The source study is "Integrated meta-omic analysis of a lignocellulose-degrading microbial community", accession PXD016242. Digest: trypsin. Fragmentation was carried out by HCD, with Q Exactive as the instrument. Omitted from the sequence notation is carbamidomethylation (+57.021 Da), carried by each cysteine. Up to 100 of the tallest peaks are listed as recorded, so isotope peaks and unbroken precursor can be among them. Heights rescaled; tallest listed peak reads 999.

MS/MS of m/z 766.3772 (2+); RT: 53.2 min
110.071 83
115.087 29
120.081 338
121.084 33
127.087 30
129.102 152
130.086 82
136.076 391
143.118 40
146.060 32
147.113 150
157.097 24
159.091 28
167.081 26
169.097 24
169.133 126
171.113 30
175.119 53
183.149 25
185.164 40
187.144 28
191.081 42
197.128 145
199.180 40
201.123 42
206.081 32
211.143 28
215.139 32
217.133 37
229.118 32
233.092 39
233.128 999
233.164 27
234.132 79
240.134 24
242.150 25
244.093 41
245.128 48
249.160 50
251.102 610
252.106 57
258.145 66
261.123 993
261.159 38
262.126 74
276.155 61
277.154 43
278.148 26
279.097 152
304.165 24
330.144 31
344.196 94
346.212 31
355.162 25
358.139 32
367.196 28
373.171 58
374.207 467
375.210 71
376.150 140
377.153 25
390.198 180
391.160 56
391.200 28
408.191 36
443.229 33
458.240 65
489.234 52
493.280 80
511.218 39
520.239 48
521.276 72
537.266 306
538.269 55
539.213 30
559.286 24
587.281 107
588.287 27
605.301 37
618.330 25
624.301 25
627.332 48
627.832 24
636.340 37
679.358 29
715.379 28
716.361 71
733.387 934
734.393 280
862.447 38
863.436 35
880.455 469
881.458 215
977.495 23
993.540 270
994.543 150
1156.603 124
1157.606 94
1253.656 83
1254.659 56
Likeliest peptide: DYPYLFPVFNEK
Posterior probability: 99%
Chemical formula: C76H102N14O20
Calculated monoisotopic mass: 1530.7395 Da
Error: +0.2 ppm
Matched intensity: 88%
Bonds covered: 10 of 11
Protein: Uncharacterized protein (Cthe_1212, A3DER5)
Location: 128-139
Annotated peaks: immonium F 120.081, immonium F isotope 121.084, y1-H2O 129.102, y1-NH3 130.086, immonium Y 136.076, y1 147.113, internal-PV-CO 169.133, internal-PV 197.128, internal-FP-CO 217.133, internal-YP-CO 233.128, internal-LF-CO 233.164, internal-YP-CO isotope 234.132, internal-NE 244.093, internal-FP 245.128, internal-YL-CO 249.160, a2 251.102, a2 isotope 252.106, y2-H2O 258.145, internal-YP 261.123, internal-LF 261.159, internal-YP isotope 262.126, y2 276.155, internal-YL 277.154, b2 279.097, internal-FPV 344.196, b3-H2O 358.139, y6++ 367.196, y3-NH3 373.171, internal-PYL 374.207, internal-PYL isotope 375.210, b3 376.150, b3 isotope 377.153, y3 390.198, internal-FNE 391.160, y3 isotope 391.200, internal-PVFN 458.240, a4 511.218, y4-NH3 520.239, internal-PYLF 521.276, y4 537.266, y4 isotope 538.269, b4 539.213, internal-PVFNE 587.281, internal-PVFNE isotope 588.287, y5-H2O 618.330, y10++ 627.332, y10++ isotope 627.832, y5 636.340, y6-H2O 715.379, y6-NH3 716.361, y6 733.387, y6 isotope 734.393, y7-H2O 862.447, y7-NH3 863.436, y7 880.455, y7 isotope 881.458, y8 993.540, y8 isotope 994.543, y9 1156.603, y9 isotope 1157.606, y10 1253.656, y10 isotope 1254.659